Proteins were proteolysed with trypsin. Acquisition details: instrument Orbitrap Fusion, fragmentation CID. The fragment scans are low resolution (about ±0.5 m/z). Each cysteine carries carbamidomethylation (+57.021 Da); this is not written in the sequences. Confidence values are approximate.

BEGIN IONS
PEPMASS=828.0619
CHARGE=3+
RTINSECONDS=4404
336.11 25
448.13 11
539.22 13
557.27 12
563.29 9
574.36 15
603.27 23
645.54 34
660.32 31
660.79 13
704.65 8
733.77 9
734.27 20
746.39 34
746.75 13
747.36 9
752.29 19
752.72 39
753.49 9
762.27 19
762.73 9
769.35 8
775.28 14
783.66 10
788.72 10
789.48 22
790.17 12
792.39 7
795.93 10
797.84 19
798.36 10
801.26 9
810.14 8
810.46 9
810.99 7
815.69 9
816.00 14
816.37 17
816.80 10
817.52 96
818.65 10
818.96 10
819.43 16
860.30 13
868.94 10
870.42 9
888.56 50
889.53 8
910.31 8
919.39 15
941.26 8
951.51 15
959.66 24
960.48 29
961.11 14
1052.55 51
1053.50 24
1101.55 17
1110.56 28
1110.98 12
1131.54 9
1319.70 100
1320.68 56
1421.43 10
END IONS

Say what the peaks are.
574.36 is y5 | 645.54 is y6 +A | 746.39 is y7 +T | 817.52 is y8 +A | 888.56 is y9 +A | 959.66 is y10 +A | 1131.54 is y12 +GD | 960.48 is y19++ | 1110.56 is y22++ +SNV | 563.29 is b5 | 762.27 is b14++ | 797.84 is b15++ +A | 868.94 is b17++ +AA | 919.39 is b18++ +T | 910.31 is y18++ or b18-H2O++ | 818.65 is y8 M+1 | 889.53 is y9 M+1

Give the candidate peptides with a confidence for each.
VYSNVTGEHSYNGDAAATANLLSK
Estimated probability: 99%

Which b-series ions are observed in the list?
b5, b14, b15, b17 and b18.

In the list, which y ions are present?
y5, y6, y7, y8, y9, y10, y12, y19 and y22.

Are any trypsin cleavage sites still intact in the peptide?
It has none.

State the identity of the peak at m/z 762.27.
m/z 762.27 is b14++: the first 14 residues (VYSNVTGEHSYNGD), charge 2+.